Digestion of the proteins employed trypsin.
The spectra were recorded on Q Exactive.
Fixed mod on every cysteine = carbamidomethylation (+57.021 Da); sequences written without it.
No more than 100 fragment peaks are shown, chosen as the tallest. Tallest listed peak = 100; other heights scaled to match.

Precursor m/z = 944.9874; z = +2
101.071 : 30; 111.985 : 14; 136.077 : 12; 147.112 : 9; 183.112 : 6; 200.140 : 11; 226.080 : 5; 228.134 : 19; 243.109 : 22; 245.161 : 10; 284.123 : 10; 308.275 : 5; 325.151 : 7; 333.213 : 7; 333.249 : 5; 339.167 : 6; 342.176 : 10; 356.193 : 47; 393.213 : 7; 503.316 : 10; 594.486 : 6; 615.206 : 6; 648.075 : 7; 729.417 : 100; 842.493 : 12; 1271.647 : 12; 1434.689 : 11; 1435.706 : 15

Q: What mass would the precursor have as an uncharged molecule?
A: Evaluating 2 × (m/z − 1.00728) gives 1887.960 Da.

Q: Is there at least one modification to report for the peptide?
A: No, there is none to report.

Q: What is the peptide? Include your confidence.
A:
#1 INQVYNADELPEGLSVK (prob. 99%)

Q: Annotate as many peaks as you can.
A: 101.071 [Q immonium], 136.077 [Y immonium], 147.112 [y1], 200.140 [a2], 228.134 [b2], 243.109 [NQ internal], 284.123 [PEG internal], 333.213 [y3], 339.167 [b3-NH3], 342.176 [NQV internal], 356.193 [b3], 503.316 [y5], 729.417 [y7], 842.493 [y8], 1271.647 [y12], 1434.689 [y13]